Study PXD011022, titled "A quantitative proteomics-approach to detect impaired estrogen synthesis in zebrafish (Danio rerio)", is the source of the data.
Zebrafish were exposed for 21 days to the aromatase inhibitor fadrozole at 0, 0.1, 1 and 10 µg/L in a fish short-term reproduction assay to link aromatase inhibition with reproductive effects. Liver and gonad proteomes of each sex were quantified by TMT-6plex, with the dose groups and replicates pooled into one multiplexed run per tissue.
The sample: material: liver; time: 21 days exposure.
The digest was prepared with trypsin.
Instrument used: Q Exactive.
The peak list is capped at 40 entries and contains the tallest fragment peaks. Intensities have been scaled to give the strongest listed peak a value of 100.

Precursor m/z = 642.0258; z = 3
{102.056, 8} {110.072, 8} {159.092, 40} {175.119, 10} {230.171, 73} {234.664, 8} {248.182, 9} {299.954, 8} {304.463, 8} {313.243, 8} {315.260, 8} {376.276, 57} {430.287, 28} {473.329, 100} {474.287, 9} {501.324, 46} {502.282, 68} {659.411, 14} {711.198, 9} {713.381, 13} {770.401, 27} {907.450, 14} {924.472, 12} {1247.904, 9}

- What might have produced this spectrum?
  [TMT6plex]-TGNPNGPGLVEWPK[TMT6plex]
Probability correct: 0.99
Competing matches: none found

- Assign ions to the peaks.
  376.28 = y(1) +K[TMT6plex], 473.33 = y(2) +P, 659.41 = y(3) +W, 502.28 = b(3) +[TMT6plex]-TGN, 713.38 = b(5) +PN, 770.40 = b(6) +G, 924.47 = b(8) +PG, 907.45 = b(8)-NH3, 474.29 = a(3), 102.06 = Imm-E, 159.09 = Imm-W, 230.17 = intact tag

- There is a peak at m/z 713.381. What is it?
  m/z 713.381: b(5), the first 5 residues (TGNPN), charge 1+.

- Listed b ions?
  b3, b5, b6 and b8.

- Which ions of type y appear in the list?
  y1, y2 and y3.